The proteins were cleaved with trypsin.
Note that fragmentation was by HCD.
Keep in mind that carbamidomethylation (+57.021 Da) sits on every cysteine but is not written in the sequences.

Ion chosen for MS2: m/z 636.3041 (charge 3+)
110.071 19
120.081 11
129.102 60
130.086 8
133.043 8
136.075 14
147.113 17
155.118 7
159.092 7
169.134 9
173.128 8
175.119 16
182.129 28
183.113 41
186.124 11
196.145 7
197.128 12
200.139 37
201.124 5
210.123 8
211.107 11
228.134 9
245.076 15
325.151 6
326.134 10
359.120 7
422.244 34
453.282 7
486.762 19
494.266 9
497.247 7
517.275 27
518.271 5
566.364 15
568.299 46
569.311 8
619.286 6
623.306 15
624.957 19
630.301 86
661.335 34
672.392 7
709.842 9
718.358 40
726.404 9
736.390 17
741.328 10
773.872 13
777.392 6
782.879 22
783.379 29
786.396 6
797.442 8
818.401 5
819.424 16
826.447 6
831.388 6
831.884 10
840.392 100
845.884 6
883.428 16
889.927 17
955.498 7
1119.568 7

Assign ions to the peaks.
- y1 +R, 175.12
- y5, 517.28
- y8^2 +GRI, 422.24
- y9^2 +E, 486.76
- y10^2 +Y, 568.30
- y11^2 +W, 661.34
- y12^2 +N, 718.36
- y13^2 +E, 782.88
- y14^2 +D, 840.39
- y15^2 +V, 889.93
- b2 +QV, 228.13
- y8-17, 826.45
- y9-17, 955.50
- y12-17^2, 709.84
- y13-18^2, 773.87
- y14-18^2, 831.39
- y14-17^2, 831.88
- b2-18, 210.12
- b2-17, 211.11
- b3-18, 325.15
- b3-17, 326.13
- a2, 200.14
- precursor-18^3, 630.30
- internal-DE, 245.08
- internal-DEN, 359.12
- immonium Y, 136.08
- immonium W, 159.09
- y13^2 iso1, 783.38

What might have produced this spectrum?
QVDENWYEGRIPGTSR (firm)

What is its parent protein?
Sorbin and SH3 domain-containing protein 1 (SORBS1, Q9BX66, Homo sapiens), residues 899 to 914; number of other genes with the same peptide: 1.

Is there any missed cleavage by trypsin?
The number of missed sites is 1: after R10.